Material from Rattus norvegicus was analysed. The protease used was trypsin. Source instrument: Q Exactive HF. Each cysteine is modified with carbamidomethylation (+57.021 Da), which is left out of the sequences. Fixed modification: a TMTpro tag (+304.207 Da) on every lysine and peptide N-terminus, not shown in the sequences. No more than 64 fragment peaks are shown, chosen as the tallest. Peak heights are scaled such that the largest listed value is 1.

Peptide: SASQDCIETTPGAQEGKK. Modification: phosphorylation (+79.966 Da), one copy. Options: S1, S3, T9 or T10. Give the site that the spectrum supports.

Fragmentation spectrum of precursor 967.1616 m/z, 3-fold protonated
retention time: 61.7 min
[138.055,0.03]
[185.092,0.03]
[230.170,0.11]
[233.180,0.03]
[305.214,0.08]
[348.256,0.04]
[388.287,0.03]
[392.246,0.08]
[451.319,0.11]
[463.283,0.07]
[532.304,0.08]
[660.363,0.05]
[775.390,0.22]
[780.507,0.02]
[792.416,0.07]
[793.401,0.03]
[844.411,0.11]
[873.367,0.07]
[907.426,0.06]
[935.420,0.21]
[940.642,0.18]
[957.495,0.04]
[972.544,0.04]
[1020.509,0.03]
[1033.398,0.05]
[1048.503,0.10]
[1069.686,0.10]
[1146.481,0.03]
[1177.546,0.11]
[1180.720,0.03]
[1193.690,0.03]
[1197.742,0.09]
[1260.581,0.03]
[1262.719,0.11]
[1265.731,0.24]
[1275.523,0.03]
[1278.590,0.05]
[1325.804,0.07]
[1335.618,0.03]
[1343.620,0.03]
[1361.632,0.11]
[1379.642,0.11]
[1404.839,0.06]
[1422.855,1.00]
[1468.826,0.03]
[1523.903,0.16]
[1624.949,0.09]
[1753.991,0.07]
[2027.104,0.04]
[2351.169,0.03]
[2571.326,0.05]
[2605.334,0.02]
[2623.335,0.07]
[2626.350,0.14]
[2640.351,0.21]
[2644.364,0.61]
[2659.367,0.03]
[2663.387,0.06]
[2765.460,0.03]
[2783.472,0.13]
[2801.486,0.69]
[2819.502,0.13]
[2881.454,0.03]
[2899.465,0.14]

With the modification on S3 there is a fit to b(1) at 392.246 and b(2) at 463.283; with it on S1 there is not. Agreement with b(5) at 873.367, y(10) at 1624.949 and y(11) at 1753.991 is found for S3 but not for T9. The assignment to S3 agrees with b(5) at 873.367, y(9) at 1523.903 and y(10) at 1624.949, while the assignment to T10 does not. The residue carrying it is S3: SAS[+79.9663]QDCIETTPGAQEGKK.

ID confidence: almost certain, 99%
Annotated peaks:
451.319,y(1)
940.642,y(3)
1069.686,y(4)
1197.742,y(5)
1325.804,y(7)
1422.855,y(8)
1523.903,y(9)
1624.949,y(10)
1753.991,y(11)
2027.104,y(13)
392.246,b(1)
463.283,b(2)
873.367,b(5)
1033.398,b(6)
1146.481,b(7)
1275.523,b(8)
1180.720,y(5)-NH3
1404.839,y(8)-H2O
532.304,b(3)-H3PO4
660.363,b(4)-H3PO4
775.390,b(5)-H3PO4
935.420,b(6)-H3PO4
1048.503,b(7)-H3PO4
1177.546,b(8)-H3PO4
1278.590,b(9)-H3PO4
1379.642,b(10)-H3PO4
2351.169,b(17)-H3PO4
2899.465,parent
305.214,whole tag